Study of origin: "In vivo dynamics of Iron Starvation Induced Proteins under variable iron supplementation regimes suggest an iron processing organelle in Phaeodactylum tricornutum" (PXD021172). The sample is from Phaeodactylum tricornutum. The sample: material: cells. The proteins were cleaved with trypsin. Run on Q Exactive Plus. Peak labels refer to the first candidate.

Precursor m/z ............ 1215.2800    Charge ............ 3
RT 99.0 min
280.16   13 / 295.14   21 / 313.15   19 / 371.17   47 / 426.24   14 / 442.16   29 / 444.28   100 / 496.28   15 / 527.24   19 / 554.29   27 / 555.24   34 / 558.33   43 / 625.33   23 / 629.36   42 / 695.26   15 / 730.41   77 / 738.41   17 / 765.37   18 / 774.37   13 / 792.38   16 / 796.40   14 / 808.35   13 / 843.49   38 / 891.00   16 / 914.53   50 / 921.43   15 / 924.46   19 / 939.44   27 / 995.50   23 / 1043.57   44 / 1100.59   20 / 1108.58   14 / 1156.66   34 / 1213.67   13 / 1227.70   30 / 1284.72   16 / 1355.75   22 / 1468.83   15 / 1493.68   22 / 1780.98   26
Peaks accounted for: -
Proposed sequence: no peptide assigned
Observed mass: 3642.818 Da